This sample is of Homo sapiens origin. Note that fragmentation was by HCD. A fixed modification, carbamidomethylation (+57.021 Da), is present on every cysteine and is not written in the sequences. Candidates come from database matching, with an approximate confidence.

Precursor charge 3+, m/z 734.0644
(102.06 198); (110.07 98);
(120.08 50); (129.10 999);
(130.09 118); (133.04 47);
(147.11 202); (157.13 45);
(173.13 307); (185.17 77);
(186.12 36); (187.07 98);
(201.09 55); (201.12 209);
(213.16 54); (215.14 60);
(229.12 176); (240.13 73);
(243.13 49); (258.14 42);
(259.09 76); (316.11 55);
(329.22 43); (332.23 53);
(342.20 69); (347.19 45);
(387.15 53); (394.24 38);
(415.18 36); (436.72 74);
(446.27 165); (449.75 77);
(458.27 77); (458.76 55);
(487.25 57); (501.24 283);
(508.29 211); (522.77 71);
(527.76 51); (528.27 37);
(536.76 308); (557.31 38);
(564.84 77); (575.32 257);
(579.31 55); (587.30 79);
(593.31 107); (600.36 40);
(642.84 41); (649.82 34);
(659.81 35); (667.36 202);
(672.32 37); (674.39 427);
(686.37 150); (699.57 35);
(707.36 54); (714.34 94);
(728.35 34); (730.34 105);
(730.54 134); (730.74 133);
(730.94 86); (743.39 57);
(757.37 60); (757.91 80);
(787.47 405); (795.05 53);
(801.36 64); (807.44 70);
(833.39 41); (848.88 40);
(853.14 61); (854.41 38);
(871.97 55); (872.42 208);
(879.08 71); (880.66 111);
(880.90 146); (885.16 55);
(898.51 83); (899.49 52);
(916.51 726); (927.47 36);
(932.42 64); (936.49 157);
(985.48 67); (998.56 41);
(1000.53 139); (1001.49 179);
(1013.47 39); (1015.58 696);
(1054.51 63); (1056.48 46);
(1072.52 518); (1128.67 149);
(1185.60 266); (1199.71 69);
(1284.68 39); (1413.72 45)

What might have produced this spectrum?
SLKEEVGEEAIVELVENGKK - 99%

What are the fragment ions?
{"102.06": "Imm-E", "129.10": "y1-H2O", "130.09": "y1-NH3", "147.11": "y1", "173.13": "a2", "185.17": "IV-CO internal", "186.12": "GK internal", "187.07": "GE internal", "201.09": "EA internal", "201.12": "b2", "213.16": "IV internal", "215.14": "EL-CO internal", "229.12": "EV internal", "240.13": "KE-H2O internal", "243.13": "EL internal", "258.14": "KE internal", "259.09": "EE internal", "316.11": "GEE internal", "329.22": "b3", "332.23": "y3", "342.20": "IVE internal", "387.15": "GEEA internal", "394.24": "y7++", "415.18": "EEVG internal", "436.72": "b8++", "446.27": "y4", "449.75": "y8-H2O++", "458.27": "b4", "458.76": "y8++", "501.24": "b9++", "508.29": "y9++", "527.76": "b10-H2O++", "536.76": "b10++", "557.31": "y5-H2O", "564.84": "y10++", "575.32": "y5", "587.30": "b5", "593.31": "b11++", "600.36": "y11++", "642.84": "b12++", "667.36": "y18+++", "674.39": "y6", "686.37": "b6", "707.36": "b13++", "743.39": "b7", "757.91": "y14++", "787.47": "y7", "807.44": "y15++", "871.97": "y16++", "898.51": "y8-H2O", "899.49": "y8-NH3", "916.51": "y8", "927.47": "y17-H2O++", "936.49": "y17++", "998.56": "y9-NH3", "1000.53": "y18++", "1015.58": "y9", "1054.51": "b10-H2O", "1072.52": "b10", "1128.67": "y10", "1185.60": "b11", "1199.71": "y11", "1284.68": "b12", "1413.72": "b13"}